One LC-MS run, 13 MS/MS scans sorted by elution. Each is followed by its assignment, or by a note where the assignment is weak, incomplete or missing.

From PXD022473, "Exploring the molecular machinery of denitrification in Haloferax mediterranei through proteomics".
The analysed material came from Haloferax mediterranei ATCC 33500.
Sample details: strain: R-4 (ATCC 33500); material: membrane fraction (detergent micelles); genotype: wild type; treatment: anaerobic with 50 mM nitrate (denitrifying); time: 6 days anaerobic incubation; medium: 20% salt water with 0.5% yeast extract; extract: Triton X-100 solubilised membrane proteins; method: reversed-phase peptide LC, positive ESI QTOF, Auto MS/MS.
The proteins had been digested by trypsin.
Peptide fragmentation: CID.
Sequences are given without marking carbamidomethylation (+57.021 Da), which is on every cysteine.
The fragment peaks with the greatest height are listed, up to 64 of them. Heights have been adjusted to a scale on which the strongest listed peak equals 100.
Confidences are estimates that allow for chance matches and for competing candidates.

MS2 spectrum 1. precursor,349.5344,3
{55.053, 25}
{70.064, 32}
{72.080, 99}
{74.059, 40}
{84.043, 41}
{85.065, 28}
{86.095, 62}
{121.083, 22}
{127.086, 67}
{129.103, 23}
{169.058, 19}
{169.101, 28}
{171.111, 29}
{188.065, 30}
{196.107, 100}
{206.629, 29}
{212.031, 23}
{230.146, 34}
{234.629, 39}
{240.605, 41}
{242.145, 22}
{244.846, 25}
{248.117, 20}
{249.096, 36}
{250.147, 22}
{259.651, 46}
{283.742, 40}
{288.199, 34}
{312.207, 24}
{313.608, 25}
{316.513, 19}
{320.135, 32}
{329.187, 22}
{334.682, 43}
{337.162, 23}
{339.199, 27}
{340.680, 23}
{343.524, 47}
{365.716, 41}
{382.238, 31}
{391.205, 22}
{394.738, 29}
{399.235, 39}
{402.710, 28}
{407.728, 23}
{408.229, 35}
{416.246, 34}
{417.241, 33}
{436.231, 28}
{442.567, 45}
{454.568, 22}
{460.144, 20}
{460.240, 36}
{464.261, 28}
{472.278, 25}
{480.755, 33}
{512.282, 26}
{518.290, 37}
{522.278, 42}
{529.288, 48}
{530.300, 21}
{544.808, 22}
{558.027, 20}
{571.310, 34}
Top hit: unidentified

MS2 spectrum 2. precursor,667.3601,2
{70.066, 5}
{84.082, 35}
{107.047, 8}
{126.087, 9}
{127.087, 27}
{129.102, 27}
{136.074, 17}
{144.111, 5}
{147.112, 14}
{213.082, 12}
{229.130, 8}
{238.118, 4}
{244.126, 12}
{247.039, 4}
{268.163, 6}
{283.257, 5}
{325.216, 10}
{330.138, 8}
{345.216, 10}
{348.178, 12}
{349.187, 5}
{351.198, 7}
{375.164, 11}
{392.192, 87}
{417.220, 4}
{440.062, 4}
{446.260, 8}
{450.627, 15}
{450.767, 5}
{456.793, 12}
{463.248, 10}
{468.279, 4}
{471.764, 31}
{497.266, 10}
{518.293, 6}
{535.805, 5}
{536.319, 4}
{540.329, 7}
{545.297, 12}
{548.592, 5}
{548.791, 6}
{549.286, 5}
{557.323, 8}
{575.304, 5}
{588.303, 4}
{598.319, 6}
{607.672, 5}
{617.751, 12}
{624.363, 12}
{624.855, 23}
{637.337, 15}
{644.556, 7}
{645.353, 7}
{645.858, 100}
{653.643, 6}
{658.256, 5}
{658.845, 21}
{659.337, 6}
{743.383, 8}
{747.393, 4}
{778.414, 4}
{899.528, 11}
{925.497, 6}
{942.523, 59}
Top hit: none found

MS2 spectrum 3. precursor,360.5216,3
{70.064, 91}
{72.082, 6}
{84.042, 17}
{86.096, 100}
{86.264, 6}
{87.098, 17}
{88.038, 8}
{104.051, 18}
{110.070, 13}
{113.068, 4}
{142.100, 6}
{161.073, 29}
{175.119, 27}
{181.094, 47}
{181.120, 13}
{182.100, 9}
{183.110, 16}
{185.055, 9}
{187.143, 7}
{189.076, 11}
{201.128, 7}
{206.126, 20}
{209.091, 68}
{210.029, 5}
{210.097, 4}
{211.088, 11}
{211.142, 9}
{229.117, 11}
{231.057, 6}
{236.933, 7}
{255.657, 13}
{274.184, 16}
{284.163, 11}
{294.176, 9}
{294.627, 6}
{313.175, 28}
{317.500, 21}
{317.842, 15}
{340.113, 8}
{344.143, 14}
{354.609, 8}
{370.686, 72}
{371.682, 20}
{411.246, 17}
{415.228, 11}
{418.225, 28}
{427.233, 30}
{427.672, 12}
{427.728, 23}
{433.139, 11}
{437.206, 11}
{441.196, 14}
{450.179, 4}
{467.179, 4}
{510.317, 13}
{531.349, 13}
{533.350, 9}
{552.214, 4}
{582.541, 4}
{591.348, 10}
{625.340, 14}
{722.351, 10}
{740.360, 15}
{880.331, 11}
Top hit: no peptide assigned

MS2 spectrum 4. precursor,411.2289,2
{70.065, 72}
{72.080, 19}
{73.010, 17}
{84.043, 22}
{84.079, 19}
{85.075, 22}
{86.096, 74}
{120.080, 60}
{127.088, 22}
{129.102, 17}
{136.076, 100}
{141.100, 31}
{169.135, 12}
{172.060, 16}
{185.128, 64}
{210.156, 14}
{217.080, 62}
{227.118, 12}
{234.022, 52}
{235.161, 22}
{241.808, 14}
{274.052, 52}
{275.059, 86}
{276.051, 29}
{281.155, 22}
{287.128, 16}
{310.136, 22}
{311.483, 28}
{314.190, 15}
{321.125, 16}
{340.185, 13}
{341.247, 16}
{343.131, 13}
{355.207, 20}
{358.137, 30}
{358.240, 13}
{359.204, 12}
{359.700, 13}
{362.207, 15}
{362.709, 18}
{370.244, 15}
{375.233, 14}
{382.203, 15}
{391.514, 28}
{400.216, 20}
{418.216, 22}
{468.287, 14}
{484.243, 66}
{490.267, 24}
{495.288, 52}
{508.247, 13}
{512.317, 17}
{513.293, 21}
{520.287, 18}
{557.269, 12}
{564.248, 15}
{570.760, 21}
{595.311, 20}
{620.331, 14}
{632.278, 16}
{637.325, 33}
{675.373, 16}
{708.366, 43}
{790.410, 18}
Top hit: IAFDTVR (70%)
Ion assignments:
{70.065, 72} [unknown]
{72.080, 19} [imm(V)]
{73.010, 17} [unknown]
{84.043, 22} [unknown]
{84.079, 19} [unknown]
{85.075, 22} [unknown]
{86.096, 74} [imm(L/I)]
{120.080, 60} [imm(F)]
{127.088, 22} [unknown]
{129.102, 17} [unknown]
{136.076, 100} [unknown]
{141.100, 31} [unknown]
{169.135, 12} [unknown]
{172.060, 16} [unknown]
{185.128, 64} [b2]
{210.156, 14} [unknown]
{217.080, 62} [unknown]
{227.118, 12} [unknown]
{234.022, 52} [unknown]
{235.161, 22} [unknown]
{241.808, 14} [unknown]
{274.052, 52} [unknown]
{275.059, 86} [unknown]
{276.051, 29} [unknown]
{281.155, 22} [unknown]
{287.128, 16} [unknown]
{310.136, 22} [unknown]
{311.483, 28} [unknown]
{314.190, 15} [b3-H2O]
{321.125, 16} [unknown]
{340.185, 13} [unknown]
{341.247, 16} [unknown]
{343.131, 13} [unknown]
{355.207, 20} [unknown]
{358.137, 30} [unknown]
{358.240, 13} [unknown]
{359.204, 12} [unknown]
{359.700, 13} [unknown]
{362.207, 15} [unknown]
{362.709, 18} [unknown]
{370.244, 15} [unknown]
{375.233, 14} [y3]
{382.203, 15} [unknown]
{391.514, 28} [unknown]
{400.216, 20} [unknown]
{418.216, 22} [unknown]
{468.287, 14} [unknown]
{484.243, 66} [unknown]
{490.267, 24} [y4]
{495.288, 52} [unknown]
{508.247, 13} [unknown]
{512.317, 17} [unknown]
{513.293, 21} [unknown]
{520.287, 18} [unknown]
{557.269, 12} [unknown]
{564.248, 15} [unknown]
{570.760, 21} [unknown]
{595.311, 20} [unknown]
{620.331, 14} [unknown]
{632.278, 16} [unknown]
{637.325, 33} [y5]
{675.373, 16} [unknown]
{708.366, 43} [y6]
{790.410, 18} [unknown]

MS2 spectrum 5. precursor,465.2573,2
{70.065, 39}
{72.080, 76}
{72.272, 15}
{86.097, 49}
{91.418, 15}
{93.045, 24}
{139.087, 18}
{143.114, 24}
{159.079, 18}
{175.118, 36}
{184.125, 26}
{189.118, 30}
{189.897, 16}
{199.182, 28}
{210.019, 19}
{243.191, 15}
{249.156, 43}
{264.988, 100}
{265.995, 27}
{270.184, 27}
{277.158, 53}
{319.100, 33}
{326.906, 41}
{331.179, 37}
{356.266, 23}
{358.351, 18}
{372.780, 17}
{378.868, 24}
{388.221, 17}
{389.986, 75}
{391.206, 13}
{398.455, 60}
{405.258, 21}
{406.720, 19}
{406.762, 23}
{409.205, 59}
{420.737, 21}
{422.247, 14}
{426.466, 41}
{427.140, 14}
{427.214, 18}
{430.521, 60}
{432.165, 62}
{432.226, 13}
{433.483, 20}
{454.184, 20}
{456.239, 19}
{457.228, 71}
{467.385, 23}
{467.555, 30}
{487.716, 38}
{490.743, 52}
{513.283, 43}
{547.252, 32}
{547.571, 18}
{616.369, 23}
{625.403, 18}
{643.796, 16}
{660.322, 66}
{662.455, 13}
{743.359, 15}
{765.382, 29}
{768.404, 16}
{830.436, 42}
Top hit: VGILDAADR (75%)
Ion assignments:
{70.065, 39} [unknown]
{72.080, 76} [imm(V)]
{72.272, 15} [unknown]
{86.097, 49} [imm(L/I)]
{91.418, 15} [unknown]
{93.045, 24} [unknown]
{139.087, 18} [b2-H2O]
{143.114, 24} [unknown]
{159.079, 18} [unknown]
{175.118, 36} [y1]
{184.125, 26} [unknown]
{189.118, 30} [unknown]
{189.897, 16} [unknown]
{199.182, 28} [unknown]
{210.019, 19} [unknown]
{243.191, 15} [unknown]
{249.156, 43} [unknown]
{264.988, 100} [unknown]
{265.995, 27} [unknown]
{270.184, 27} [b3]
{277.158, 53} [unknown]
{319.100, 33} [unknown]
{326.906, 41} [unknown]
{331.179, 37} [unknown]
{356.266, 23} [unknown]
{358.351, 18} [unknown]
{372.780, 17} [unknown]
{378.868, 24} [unknown]
{388.221, 17} [unknown]
{389.986, 75} [unknown]
{391.206, 13} [unknown]
{398.455, 60} [unknown]
{405.258, 21} [unknown]
{406.720, 19} [y8-H2O^2]
{406.762, 23} [unknown]
{409.205, 59} [unknown]
{420.737, 21} [unknown]
{422.247, 14} [unknown]
{426.466, 41} [unknown]
{427.140, 14} [unknown]
{427.214, 18} [unknown]
{430.521, 60} [unknown]
{432.165, 62} [unknown]
{432.226, 13} [y4]
{433.483, 20} [unknown]
{454.184, 20} [unknown]
{456.239, 19} [unknown]
{457.228, 71} [unknown]
{467.385, 23} [unknown]
{467.555, 30} [unknown]
{487.716, 38} [unknown]
{490.743, 52} [unknown]
{513.283, 43} [unknown]
{547.252, 32} [y5]
{547.571, 18} [unknown]
{616.369, 23} [unknown]
{625.403, 18} [unknown]
{643.796, 16} [unknown]
{660.322, 66} [y6]
{662.455, 13} [unknown]
{743.359, 15} [unknown]
{765.382, 29} [unknown]
{768.404, 16} [unknown]
{830.436, 42} [y8]

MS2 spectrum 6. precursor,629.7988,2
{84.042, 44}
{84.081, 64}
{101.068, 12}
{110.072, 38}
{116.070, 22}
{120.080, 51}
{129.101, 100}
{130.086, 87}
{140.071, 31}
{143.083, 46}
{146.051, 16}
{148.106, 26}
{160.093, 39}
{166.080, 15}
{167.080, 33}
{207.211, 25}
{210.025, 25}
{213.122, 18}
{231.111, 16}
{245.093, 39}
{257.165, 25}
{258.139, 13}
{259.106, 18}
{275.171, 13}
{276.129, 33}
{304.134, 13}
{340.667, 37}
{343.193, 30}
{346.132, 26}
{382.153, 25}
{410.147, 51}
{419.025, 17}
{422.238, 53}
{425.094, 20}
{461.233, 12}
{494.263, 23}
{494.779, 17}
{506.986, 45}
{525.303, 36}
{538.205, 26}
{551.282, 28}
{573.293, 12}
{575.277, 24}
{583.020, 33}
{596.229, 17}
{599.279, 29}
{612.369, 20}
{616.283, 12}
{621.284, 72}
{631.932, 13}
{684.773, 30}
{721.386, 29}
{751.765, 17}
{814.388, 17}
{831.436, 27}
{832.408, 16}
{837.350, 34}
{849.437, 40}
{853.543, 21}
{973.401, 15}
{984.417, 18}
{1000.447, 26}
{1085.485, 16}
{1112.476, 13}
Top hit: no reliable match

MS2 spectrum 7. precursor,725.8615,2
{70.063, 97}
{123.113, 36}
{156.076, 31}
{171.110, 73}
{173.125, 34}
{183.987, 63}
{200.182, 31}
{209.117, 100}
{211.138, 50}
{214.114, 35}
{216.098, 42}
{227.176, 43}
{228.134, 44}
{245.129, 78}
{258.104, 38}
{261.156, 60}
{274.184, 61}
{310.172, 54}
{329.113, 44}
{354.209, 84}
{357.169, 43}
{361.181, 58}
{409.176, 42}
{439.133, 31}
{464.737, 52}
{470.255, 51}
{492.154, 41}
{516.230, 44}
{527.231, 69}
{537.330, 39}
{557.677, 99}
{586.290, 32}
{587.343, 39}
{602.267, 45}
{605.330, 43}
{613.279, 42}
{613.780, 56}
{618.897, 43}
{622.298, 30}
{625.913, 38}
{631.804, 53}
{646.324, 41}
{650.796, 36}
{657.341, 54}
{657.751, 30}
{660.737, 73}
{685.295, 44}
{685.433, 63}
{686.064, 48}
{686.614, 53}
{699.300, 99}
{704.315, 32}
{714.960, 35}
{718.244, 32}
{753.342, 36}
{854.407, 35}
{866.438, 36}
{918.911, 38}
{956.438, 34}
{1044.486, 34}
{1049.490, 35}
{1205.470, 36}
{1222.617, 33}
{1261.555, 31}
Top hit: not identified

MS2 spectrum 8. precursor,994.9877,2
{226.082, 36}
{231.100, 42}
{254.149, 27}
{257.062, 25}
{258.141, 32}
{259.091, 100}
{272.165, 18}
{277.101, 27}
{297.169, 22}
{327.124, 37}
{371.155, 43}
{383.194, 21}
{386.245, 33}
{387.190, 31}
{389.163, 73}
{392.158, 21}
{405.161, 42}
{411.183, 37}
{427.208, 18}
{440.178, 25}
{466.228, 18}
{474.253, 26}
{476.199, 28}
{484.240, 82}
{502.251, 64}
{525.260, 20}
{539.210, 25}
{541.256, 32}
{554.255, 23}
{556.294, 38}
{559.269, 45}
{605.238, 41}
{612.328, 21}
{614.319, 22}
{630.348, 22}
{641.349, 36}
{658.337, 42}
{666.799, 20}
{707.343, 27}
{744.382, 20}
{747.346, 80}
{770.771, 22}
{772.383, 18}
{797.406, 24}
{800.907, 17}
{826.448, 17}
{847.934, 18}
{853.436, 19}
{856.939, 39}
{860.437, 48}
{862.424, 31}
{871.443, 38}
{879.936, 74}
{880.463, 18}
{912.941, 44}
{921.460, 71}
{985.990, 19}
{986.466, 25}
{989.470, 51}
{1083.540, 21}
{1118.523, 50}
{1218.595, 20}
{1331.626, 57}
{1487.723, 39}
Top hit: no reliable match

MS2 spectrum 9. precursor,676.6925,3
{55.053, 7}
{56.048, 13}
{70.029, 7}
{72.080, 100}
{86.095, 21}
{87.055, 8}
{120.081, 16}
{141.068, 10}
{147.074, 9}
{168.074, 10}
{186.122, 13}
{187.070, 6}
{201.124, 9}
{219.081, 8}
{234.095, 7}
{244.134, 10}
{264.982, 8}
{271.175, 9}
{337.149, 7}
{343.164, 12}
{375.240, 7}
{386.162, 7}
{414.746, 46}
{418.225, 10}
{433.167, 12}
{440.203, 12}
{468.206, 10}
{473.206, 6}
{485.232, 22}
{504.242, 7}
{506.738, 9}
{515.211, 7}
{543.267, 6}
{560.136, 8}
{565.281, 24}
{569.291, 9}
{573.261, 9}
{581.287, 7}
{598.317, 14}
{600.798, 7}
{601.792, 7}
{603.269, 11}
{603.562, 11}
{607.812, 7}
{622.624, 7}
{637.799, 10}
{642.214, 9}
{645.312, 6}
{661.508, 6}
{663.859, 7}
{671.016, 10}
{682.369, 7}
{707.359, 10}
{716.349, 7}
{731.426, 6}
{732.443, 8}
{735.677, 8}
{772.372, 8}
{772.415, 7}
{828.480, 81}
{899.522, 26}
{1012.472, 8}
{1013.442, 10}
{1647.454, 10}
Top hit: no reliable match

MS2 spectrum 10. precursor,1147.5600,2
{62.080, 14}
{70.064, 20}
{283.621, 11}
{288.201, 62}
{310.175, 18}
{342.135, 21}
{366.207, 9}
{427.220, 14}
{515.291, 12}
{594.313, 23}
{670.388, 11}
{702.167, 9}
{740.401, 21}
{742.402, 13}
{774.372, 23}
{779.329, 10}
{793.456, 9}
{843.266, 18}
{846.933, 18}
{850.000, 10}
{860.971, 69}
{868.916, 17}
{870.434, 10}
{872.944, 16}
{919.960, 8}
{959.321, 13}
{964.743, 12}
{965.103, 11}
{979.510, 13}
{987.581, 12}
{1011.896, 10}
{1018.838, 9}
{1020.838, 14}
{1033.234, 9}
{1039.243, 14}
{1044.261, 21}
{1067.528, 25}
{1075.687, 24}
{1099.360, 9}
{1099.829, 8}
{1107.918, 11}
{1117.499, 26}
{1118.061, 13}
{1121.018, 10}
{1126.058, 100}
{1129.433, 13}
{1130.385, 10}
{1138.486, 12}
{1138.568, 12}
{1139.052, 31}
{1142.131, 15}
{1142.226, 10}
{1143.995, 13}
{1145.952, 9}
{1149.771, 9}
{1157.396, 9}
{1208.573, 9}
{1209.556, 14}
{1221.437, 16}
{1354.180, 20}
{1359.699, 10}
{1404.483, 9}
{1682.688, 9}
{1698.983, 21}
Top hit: unidentified

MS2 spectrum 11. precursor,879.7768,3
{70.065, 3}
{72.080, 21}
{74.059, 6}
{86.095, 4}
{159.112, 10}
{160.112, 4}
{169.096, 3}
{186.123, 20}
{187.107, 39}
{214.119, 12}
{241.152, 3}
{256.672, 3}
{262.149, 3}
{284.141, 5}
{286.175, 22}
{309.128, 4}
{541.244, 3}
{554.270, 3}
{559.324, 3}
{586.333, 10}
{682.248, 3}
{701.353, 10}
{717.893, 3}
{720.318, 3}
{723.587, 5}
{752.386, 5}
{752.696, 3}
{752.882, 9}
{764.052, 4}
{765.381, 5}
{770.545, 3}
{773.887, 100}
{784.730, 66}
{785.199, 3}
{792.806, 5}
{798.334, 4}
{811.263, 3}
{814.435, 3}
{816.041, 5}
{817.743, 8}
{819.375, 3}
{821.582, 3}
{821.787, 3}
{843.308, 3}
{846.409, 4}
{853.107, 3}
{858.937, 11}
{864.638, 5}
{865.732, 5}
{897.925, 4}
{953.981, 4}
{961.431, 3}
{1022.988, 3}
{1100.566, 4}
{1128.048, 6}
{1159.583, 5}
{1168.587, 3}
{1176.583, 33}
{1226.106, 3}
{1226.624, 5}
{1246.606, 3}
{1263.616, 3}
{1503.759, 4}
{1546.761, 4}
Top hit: SVVPPLEEDRQLDGELETAGDLVR (75%)
Ion assignments:
{70.065, 3} [imm(P)]
{72.080, 21} [imm(V)]
{74.059, 6} [imm(T)]
{86.095, 4} [imm(L/I)]
{159.112, 10} [a2]
{160.112, 4} [unknown]
{169.096, 3} [b2-H2O]
{186.123, 20} [unknown]
{187.107, 39} [b2]
{214.119, 12} [unknown]
{241.152, 3} [unknown]
{256.672, 3} [unknown]
{262.149, 3} [unknown]
{284.141, 5} [unknown]
{286.175, 22} [b3]
{309.128, 4} [unknown]
{541.244, 3} [unknown]
{554.270, 3} [unknown]
{559.324, 3} [y5]
{586.333, 10} [unknown]
{682.248, 3} [unknown]
{701.353, 10} [unknown]
{717.893, 3} [unknown]
{720.318, 3} [unknown]
{723.587, 5} [unknown]
{752.386, 5} [unknown]
{752.696, 3} [unknown]
{752.882, 9} [unknown]
{764.052, 4} [unknown]
{765.381, 5} [unknown]
{770.545, 3} [unknown]
{773.887, 100} [unknown]
{784.730, 66} [unknown]
{785.199, 3} [unknown]
{792.806, 5} [unknown]
{798.334, 4} [unknown]
{811.263, 3} [unknown]
{814.435, 3} [unknown]
{816.041, 5} [unknown]
{817.743, 8} [y22^3]
{819.375, 3} [unknown]
{821.582, 3} [unknown]
{821.787, 3} [unknown]
{843.308, 3} [unknown]
{846.409, 4} [unknown]
{853.107, 3} [unknown]
{858.937, 11} [unknown]
{864.638, 5} [unknown]
{865.732, 5} [unknown]
{897.925, 4} [unknown]
{953.981, 4} [b17^2]
{961.431, 3} [unknown]
{1022.988, 3} [y18^2]
{1100.566, 4} [unknown]
{1128.048, 6} [y20^2]
{1159.583, 5} [y11]
{1168.587, 3} [unknown]
{1176.583, 33} [y21^2]
{1226.106, 3} [y22^2]
{1226.624, 5} [unknown]
{1246.606, 3} [unknown]
{1263.616, 3} [unknown]
{1503.759, 4} [unknown]
{1546.761, 4} [unknown]

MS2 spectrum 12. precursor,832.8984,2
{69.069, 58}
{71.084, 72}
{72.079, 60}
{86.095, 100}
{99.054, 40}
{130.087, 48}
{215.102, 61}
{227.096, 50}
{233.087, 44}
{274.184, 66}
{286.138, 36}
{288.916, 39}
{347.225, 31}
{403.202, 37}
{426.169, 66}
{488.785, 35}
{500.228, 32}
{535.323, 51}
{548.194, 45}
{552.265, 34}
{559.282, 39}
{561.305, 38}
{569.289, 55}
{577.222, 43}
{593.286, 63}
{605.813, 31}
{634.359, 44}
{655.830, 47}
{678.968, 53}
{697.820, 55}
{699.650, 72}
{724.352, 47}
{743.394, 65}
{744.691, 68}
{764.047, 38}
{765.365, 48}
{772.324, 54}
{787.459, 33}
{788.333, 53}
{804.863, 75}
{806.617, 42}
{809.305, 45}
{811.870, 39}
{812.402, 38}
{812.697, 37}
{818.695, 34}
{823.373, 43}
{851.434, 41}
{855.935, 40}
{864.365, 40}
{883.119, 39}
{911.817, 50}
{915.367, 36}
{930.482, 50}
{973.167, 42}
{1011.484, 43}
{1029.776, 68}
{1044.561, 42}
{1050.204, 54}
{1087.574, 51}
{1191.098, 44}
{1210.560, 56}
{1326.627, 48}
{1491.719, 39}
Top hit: unassigned

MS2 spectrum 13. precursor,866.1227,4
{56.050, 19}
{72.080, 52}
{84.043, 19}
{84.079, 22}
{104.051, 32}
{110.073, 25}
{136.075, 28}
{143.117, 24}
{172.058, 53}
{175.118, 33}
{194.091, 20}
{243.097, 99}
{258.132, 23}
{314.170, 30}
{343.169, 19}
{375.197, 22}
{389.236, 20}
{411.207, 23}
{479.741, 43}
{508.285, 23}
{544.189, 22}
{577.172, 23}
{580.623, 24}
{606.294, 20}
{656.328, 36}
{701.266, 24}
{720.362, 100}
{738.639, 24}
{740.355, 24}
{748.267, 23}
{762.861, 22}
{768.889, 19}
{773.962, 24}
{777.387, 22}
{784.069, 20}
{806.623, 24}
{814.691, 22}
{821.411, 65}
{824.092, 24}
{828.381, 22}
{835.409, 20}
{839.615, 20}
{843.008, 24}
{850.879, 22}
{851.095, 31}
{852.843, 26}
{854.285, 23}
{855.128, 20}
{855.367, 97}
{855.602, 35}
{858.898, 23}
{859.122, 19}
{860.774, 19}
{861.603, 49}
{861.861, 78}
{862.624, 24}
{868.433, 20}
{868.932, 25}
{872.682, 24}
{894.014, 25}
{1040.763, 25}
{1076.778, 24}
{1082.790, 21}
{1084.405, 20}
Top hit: no confident match